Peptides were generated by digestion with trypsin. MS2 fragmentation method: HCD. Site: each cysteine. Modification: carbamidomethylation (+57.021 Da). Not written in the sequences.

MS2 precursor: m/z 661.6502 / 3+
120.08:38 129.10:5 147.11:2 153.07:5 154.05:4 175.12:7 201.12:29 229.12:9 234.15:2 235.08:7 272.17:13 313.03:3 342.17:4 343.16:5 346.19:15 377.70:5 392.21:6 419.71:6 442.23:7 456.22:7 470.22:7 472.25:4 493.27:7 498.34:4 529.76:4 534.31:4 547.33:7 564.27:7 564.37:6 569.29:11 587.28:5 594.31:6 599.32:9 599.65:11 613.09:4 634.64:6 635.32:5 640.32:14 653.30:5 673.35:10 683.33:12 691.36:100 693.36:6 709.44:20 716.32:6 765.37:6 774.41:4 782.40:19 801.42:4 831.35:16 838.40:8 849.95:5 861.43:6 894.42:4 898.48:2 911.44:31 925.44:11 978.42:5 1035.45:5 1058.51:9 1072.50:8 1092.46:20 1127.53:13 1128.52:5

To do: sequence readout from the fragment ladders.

The 3+ precursor ion, m/z 661.6502, has neutral mass 1981.929 Da.

Start at 19.018 (water plus a proton) and follow the y series from the C-terminus:
y1 147.11: +128.09 = K
y2 234.15: +87.04 = S
y4 392.21: +158.06 = possibly A + S, or G + T
y5 493.27: +101.06 = T
y6 594.31: +101.04 = T
y7 691.36: +97.05 = P
y8 838.40: +147.04 = M(+15.99)
y9 925.44: +87.04 = S
y10 1072.50: +147.06 = F
Gap from the last y ion to MH+: 910.44 = a gap, not read here

From the N-terminus, the b series, with one proton (1.007) as its origin:
b ion 470.22: +469.21 = a gap, not read here
b ion 569.29: +99.07 = V
b ion 683.33: +114.04 = N
b ion 782.40: +99.07 = V
b ion 911.44: +129.04 = E
b ion 1058.51: +147.07 = F

Sequence with mass gaps: [gap 469.21]VNVEFSM[+15.9949]PTT[gap 158.06]SK.

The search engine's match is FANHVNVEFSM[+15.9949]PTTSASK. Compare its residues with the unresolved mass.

469.21: FANH, 469.207 by calculation
158.06: SA, 158.069 by calculation
Its calculated mass is 1981.920 Da, and the precursor gives 1981.929.

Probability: 99%
Assigned peaks: 147.11 -> y(1), 234.15 -> y(2), 392.21 -> y(4), 493.27 -> y(5), 594.31 -> y(6), 691.36 -> y(7), 346.19 -> y(7)++, 838.40 -> y(8), 419.71 -> y(8)++, 925.44 -> y(9), 1072.50 -> y(10), 470.22 -> b(4), 569.29 -> b(5), 683.33 -> b(6), 342.17 -> b(6)++, 782.40 -> b(7), 911.44 -> b(8), 456.22 -> b(8)++, 1058.51 -> b(9), 529.76 -> b(9)++, 129.10 -> y(1)-H2O, 673.35 -> y(7)-H2O, 774.41 -> y(8)-CH4SO, 861.43 -> y(9)-CH4SO, 765.37 -> b(7)-NH3, 894.42 -> b(8)-NH3, 1127.53 -> b(10)-H2O, 1128.52 -> b(10)-NH3, 564.27 -> b(10)-H2O++, 640.32 -> parent-CH4SO+++, 201.12 -> int. VE-CO, 229.12 -> int. VE, 235.08 -> int. SM[+15.9949], 343.16 -> int. NVE, 120.08 -> imm F